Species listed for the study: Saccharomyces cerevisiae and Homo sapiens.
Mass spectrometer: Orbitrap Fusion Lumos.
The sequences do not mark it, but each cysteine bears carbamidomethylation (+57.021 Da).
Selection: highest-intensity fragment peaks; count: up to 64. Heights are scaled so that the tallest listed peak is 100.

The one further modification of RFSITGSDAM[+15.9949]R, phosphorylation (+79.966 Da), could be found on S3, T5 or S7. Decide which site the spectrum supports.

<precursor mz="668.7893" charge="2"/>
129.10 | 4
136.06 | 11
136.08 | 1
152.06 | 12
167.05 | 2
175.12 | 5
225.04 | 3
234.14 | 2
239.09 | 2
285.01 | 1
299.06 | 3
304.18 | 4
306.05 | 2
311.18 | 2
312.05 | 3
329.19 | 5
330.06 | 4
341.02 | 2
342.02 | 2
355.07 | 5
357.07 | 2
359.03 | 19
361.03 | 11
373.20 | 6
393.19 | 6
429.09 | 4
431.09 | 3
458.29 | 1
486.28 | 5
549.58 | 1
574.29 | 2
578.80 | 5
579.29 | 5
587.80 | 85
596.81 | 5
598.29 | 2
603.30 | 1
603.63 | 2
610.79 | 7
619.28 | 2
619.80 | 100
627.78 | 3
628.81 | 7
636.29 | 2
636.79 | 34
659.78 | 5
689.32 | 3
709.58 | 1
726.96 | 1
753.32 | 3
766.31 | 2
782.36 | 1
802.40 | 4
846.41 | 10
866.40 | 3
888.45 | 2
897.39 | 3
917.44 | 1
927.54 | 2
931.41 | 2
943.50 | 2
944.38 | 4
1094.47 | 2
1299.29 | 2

Result: site S3, RFS[+79.9663]ITGSDAM[+15.9949]R. y7+ at 753.32 and y8+ at 866.40 can be explained by S3 but not by T5. ion(s): y7+ at 753.32 and y8+ at 866.40 | fits: S3 | does not fit: S7.

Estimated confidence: secure
Assignments:
175.12: y1+
304.18: b2+
329.19: y3-CH4SO+
373.20: b3-H3PO4+
393.19: y3+
486.28: b4-H3PO4+
619.80: precursor-H3PO4++
636.79: precursor-CH4SO++
659.78: precursor-H2O++
689.32: y7-CH4SO+
753.32: y7+
802.40: y8-CH4SO+
846.41: b8-H3PO4+
866.40: y8+
917.44: b9-H3PO4+
944.38: b8+